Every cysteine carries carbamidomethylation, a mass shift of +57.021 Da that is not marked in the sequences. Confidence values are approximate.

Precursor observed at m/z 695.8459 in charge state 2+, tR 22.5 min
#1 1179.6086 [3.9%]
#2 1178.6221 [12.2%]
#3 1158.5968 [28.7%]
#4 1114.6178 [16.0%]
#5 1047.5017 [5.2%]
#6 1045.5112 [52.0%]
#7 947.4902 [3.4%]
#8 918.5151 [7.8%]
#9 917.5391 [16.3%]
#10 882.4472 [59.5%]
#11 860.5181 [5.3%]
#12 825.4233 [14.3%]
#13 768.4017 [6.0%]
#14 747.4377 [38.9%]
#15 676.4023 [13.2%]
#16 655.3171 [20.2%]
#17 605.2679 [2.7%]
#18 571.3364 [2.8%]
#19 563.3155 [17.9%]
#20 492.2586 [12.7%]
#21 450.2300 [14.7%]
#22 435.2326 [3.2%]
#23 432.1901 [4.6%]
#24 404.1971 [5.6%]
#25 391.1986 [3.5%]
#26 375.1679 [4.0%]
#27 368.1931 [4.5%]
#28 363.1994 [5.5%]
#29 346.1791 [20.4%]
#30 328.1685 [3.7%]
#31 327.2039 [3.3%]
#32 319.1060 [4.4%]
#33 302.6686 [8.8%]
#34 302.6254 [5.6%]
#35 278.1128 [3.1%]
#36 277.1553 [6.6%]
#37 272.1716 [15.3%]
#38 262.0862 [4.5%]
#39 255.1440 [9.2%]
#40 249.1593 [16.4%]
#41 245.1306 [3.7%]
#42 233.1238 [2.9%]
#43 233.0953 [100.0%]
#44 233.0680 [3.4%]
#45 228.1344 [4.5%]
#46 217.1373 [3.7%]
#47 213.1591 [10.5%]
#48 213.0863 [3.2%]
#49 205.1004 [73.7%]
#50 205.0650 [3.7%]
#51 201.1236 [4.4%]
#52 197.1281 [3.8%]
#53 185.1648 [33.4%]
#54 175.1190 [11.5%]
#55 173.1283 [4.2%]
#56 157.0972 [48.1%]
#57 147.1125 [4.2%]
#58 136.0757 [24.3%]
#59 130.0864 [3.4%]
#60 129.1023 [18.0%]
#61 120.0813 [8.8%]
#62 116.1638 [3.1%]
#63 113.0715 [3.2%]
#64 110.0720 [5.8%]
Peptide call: TMLYGGIYGYPR
Certainty: very high
Modifications: none
Calculated monoisotopic mass: 1389.6751 Da
Error: +1.5 ppm
Cleavages seen: 10 of 11
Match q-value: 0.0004
From protein: Fructose-1,6-bisphosphatase, chloroplastic (LOC100840857, A0A2K2DTT5)
Location: 392-403
Species: Brachypodium distachyon
Measured neutral mass: 1389.677 Da
Residues the ladder does not order: T1-M2
Labelled peaks: [(136.0757, "imm(Y)"), (175.1190, "y1"), (205.1004, "a2"), (217.1373, "ML-CO internal"), (228.1344, "GGI internal"), (233.0953, "b2"), (245.1306, "ML internal"), (249.1593, "LY-CO internal"), (255.1440, "y2-NH3"), (272.1716, "y2"), (277.1553, "LY internal"), (278.1128, "YGG internal"), (328.1685, "b3-H2O"), (346.1791, "b3"), (391.1986, "LYGG internal"), (435.2326, "y3"), (492.2586, "y4"), (605.2679, "b6-H2O"), (655.3171, "y5"), (768.4017, "y6"), (825.4233, "y7"), (882.4472, "y8"), (1045.5112, "y9"), (1158.5968, "y10")]
Another precursor seems to contribute: VLGGM(ox)GIAILSTSR [z=2] - b2 213.1591, b4 327.2039, y3 363.1994, y4 450.2300, y5 563.3155, y6 676.4023, y7 747.4377, y8 860.5181, y9 917.5391, y12 1178.6221

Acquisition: Sample from Brachypodium distachyon. Experimental condition: material: leaf; health: healthy; extract: co-immunoprecipitation eluate, in-gel trypsin digest. Proteins were subjected to digestion with trypsin. Acquisition details: instrument Q Exactive HF, fragmentation HCD.